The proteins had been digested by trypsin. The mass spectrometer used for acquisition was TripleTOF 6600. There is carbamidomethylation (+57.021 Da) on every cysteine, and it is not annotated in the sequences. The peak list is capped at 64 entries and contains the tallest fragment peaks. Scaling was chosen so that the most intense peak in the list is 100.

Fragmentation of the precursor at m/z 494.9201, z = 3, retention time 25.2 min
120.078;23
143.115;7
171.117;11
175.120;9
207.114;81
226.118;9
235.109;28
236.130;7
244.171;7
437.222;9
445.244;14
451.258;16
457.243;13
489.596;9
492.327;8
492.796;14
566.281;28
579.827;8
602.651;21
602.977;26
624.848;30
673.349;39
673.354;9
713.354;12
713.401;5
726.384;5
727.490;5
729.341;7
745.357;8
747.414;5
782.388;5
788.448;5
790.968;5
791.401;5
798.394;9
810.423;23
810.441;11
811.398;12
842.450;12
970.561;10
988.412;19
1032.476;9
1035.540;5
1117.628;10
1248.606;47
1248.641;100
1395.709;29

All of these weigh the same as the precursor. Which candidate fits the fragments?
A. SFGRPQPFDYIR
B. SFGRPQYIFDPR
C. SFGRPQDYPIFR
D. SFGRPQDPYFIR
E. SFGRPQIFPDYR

The answer is A.

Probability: 99%
Peak identities: 120.078 imm F | 175.120 y1 | 207.114 a2 | 226.118 int PQ | 235.109 b2 | 451.258 y3 | 673.349 b6 | 713.354 y5 | 810.423 y6 | 1032.476 b9 | 1035.540 y8 | 1248.641 y10 | 1395.709 y11